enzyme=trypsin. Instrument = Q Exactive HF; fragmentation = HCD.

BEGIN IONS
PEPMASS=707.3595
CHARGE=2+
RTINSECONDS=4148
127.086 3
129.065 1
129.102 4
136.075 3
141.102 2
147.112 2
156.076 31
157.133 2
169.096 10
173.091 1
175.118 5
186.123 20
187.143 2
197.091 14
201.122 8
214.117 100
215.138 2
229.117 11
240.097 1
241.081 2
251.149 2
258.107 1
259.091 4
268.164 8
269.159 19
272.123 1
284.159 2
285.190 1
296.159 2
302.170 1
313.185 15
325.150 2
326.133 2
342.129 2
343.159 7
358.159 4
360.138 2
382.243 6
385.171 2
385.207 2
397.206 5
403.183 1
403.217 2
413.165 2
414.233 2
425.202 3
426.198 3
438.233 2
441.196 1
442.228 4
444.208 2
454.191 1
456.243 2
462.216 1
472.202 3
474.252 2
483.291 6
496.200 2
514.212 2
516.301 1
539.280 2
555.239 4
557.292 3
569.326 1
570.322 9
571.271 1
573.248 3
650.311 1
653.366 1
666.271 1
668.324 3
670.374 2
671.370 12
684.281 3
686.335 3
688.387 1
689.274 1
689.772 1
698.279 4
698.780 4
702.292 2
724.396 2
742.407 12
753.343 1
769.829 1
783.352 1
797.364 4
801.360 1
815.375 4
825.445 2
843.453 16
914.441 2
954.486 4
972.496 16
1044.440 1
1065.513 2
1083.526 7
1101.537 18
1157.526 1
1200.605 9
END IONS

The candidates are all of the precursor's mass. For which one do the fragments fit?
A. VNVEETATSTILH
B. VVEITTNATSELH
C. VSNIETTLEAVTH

Result: A, VNVEETATSTILH. Count of matched b and y ions: 15 for A, 2 for B and 3 for C.

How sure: 0.99
Fragment matches:
156.08: y1
269.16: y2
382.24: y3
483.29: y4
570.32: y5
671.37: y6
742.41: y7
843.45: y8
972.50: y9
1101.54: y10
1200.61: y11
214.12: b2
313.19: b3
442.23: b4
571.27: b5
251.15: y2-H2O
724.40: y7-H2O
825.45: y8-H2O
954.49: y9-H2O
1083.53: y10-H2O
197.09: b2-NH3
296.16: b3-NH3
425.20: b4-NH3
186.12: a2
285.19: a3
414.23: a4
173.09: internal TA
187.14: internal TI-CO
201.12: internal VE-CO
215.14: internal TI
229.12: internal VE
241.08: internal EE-H2O
259.09: internal EE
284.16: internal STI-H2O
302.17: internal STI
325.15: internal NVE-H2O
342.13: internal EET-H2O
343.16: internal NVE
358.16: internal VEE
360.14: internal EET
403.18: internal ETAT
403.22: internal TSTI
472.20: internal NVEE